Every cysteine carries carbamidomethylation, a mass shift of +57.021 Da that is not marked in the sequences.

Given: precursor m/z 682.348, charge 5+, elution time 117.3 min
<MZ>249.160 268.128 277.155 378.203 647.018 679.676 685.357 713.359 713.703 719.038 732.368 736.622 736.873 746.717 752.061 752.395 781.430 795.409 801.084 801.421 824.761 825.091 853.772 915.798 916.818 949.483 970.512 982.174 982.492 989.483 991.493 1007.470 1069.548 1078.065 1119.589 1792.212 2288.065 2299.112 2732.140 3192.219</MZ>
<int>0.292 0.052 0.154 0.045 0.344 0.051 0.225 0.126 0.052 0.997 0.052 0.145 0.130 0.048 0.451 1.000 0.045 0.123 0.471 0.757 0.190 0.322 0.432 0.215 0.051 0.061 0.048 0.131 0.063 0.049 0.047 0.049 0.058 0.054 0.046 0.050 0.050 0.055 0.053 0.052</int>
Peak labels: {"647.018": "y16+++", "685.357": "y17+++ +D", "1078.065": "y18++ +T", "719.038": "y18+++", "752.061": "y19+++ +V", "801.084": "y20+++ +F", "824.761": "y21+++ +A", "853.772": "y22+++ +S", "915.798": "y23+++ +W", "949.483": "y24+++ +T", "277.155": "b2 +IY", "378.203": "b3 +T", "1119.589": "y9-NH3", "781.430": "y13-NH3++", "1069.548": "y18-NH3++", "989.483": "b9-H2O", "249.160": "a2", "752.395": "y19+++ iso1", "801.421": "y20+++ iso1", "825.091": "y21+++ iso1"}
Candidate: IYTSPTWSAFVTDSSWSARKSQLVYQSRR [strong, 90%]
Theoretical neutral mass: 3406.7058 Da | Matched intensity: 81% | From protein: Galectin-3-binding protein (LGALS3BP, Q08380) | Residues: 408-436 | Order not shown by the fragments: I1-Y2, S4-P5, S14-R29

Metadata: The sample was sourced from Homo sapiens. Recorded for this sample: strain: SKOV3; material: exosomes from cell culture; health: epithelial ovarian cancer; method: Q Exactive LC-MS/MS. Cleavage enzyme: trypsin. Fragmentation technique: HCD.